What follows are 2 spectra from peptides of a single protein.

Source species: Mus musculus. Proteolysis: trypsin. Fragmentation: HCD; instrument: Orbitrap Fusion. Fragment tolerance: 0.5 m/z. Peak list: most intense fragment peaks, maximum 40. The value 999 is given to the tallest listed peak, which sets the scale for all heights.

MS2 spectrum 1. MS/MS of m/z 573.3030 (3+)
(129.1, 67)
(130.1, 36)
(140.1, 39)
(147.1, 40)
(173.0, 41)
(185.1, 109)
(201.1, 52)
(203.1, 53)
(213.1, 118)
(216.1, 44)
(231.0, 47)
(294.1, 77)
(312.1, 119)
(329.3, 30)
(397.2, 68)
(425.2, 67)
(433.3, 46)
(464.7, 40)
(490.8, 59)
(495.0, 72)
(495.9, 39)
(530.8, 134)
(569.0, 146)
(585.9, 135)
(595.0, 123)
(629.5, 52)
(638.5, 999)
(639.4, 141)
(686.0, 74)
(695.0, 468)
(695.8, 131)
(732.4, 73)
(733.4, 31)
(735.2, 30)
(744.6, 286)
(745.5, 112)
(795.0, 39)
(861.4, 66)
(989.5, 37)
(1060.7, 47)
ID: ETVLSQAKEGELSQAK
Reliability: 0.99
Next best: none found
Peak assignments:
147.1  y1
433.3  y4
732.4  y7
861.4  y8
989.5  y9
1060.7  y10
530.8  y10²⁺
595.0  y11²⁺
638.5  y12²⁺
695.0  y13²⁺
744.6  y14²⁺
795.0  y15²⁺
231.0  b2
129.1  y1-H2O
201.1  y2-NH3
585.9  y11-H2O²⁺
629.5  y12-H2O²⁺
686.0  y13-H2O²⁺
213.1  b2-H2O
312.1  b3-H2O
425.2  b4-H2O
203.1  a2
733.4  y7+i

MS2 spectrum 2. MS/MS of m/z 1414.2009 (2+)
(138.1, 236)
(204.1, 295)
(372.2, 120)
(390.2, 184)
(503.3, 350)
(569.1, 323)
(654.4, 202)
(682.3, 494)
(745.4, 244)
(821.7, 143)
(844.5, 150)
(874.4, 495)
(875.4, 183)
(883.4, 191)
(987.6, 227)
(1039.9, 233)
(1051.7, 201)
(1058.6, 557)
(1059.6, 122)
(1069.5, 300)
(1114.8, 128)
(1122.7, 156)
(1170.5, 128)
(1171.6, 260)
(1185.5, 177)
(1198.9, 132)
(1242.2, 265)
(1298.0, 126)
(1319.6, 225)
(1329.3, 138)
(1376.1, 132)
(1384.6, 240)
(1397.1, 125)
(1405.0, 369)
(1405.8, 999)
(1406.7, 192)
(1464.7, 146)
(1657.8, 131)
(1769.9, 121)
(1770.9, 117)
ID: SQESHISNSVTSGENVIAIELELENK
Reliability: 0.99
Next best: none found
Peak assignments:
390.2  y3
503.3  y4
745.4  y6
874.4  y7
987.6  y8
1058.6  y9
1171.6  y10
1384.6  y12
1657.8  y15
1198.9  y22²⁺
1242.2  y23²⁺
569.1  b5
682.3  b6
883.4  b8
1069.5  b10
1170.5  b11
1769.9  b17
372.2  y3-H2O
654.4  a6
1405.0  precursor-H2O²⁺
875.4  y7+i
1059.6  y9+i
1770.9  b17+i

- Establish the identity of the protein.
  A-kinase anchor protein 5 (Akap5, D3YVF0).

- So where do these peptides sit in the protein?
  SQESHISNSVTSGENVIAIELELENK (187-212), ETVLSQAKEGELSQAK (361-376).

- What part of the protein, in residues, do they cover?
  The peptides cover 42 of the 745 residues, i.e. 6%.